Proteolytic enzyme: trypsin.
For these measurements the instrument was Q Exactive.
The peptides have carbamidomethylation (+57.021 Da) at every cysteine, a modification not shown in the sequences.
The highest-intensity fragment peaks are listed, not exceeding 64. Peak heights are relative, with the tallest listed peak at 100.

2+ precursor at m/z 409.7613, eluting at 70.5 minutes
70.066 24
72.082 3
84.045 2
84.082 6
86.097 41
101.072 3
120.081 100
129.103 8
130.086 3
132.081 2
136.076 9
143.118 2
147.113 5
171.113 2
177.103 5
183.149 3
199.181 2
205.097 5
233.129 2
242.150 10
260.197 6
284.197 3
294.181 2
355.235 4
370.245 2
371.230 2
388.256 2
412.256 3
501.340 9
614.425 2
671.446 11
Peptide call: FGIQLIK
Conf.: very low
Next best: FGILQIK [very low]; GLFLQLK [very low]
Annotation under the best match:
- 84.05: Imm-Q-NH3
- 84.08: Imm-K-NH3
- 86.10: Imm-L/I
- 101.07: Imm-Q
- 120.08: Imm-F
- 129.10: y1-H2O
- 130.09: y1-NH3
- 143.12: GI-CO internal
- 147.11: y1
- 171.11: GI internal
- 177.10: a2
- 205.10: b2
- 242.15: IQ internal
- 260.20: y2
- 355.24: IQL internal
- 412.26: GIQL internal
- 501.34: y4
- 614.43: y5
- 671.45: y6